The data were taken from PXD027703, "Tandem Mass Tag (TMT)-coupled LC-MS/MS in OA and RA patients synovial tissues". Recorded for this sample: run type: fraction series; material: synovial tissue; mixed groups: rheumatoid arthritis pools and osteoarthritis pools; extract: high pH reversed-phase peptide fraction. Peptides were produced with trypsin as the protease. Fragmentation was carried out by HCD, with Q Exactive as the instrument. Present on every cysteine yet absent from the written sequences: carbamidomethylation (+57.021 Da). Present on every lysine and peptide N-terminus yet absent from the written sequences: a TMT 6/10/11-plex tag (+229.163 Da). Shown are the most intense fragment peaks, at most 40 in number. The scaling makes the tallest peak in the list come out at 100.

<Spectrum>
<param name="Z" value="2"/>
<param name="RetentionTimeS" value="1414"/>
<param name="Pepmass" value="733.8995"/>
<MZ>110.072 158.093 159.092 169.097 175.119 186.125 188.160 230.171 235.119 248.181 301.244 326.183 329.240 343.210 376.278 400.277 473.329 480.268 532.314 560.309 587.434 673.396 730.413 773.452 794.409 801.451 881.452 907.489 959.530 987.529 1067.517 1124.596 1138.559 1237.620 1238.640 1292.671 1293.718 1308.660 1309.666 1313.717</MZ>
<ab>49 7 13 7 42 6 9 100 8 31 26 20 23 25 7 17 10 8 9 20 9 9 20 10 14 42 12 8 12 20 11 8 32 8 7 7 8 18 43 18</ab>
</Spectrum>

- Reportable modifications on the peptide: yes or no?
  No, none to report.

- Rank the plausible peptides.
  VACIGAWHPAR [99%]

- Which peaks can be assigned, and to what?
  230.171: intact tag, 110.072: H immonium, 801.451: b6, 175.119: y1, 1138.559: y10, 301.244: a1, 343.210: y3, 329.240: b1, 987.529: b7, 326.183: y3-NH3, 730.413: b5, 560.309: b3, 400.277: b2, 794.409: y7, 159.092: W immonium, 959.530: a7, 1067.517: y9, 773.452: a6, 673.396: b4, 532.314: a3, 480.268: y4, 907.489: y8, 235.119: int(HP), 1124.596: b8, 169.097: int(PA), 1292.671: b10, 158.093: y1-NH3

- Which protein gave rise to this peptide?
  Large ribosomal subunit protein uL3 (RPL3, P39023), residues 251 to 261 (shared; other genes: 1).

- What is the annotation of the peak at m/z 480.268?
  The peak at m/z 480.268 comes from y4, that is, the last 4 residues (HPAR), charge 1+.

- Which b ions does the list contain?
  b1, b2, b3, b4, b5, b6, b7, b8 and b10.

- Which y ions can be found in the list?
  y1, y3, y4, y7, y8, y9 and y10.